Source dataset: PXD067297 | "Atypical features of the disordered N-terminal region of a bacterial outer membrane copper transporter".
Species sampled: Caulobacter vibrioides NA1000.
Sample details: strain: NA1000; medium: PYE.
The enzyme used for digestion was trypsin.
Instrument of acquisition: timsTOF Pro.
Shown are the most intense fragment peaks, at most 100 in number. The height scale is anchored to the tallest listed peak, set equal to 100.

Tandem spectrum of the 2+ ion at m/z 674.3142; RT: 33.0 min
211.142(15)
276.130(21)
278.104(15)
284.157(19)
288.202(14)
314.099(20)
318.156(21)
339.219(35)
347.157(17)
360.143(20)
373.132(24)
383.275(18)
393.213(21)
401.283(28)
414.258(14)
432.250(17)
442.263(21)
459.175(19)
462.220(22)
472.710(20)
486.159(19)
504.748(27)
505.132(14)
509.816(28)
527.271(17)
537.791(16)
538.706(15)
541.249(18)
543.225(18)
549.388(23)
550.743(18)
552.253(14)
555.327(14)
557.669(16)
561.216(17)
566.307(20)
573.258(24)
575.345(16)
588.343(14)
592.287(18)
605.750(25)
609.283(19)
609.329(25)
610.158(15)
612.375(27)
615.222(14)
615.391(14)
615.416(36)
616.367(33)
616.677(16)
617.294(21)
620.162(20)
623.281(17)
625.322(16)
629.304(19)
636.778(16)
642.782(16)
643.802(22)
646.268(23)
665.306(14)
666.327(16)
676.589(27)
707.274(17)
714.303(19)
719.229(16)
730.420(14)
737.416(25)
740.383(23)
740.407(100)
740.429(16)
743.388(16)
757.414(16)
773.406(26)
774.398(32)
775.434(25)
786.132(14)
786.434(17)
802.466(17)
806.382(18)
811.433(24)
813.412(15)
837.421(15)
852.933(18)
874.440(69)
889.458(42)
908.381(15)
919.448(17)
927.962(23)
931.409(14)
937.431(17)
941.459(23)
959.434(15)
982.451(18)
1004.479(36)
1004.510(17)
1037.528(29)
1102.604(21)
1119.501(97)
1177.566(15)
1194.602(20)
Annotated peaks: 288.20 y2 +LR, 401.28 y3 +L, 889.46 y7, 1004.48 y8 +D, 1119.50 y9 +D, 459.18 b4, 383.28 y3-H2O, 757.41 y6-NH3, 665.31 precursor-H2O++
Possible sequences:
1. DLDDDC(cam)NVLLR (90%)
Chemical formula: C54H90N16O22S; Monoisotopic mass: 1346.6136 Da; Error: +0.2 ppm; Bonds covered: 5 of 10; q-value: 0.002; Protein match: NAD-dependent oxidoreductase (CCNA_01702, A0A0H3C8L5); Residues: 230-240; Neutral mass: 1346.614 Da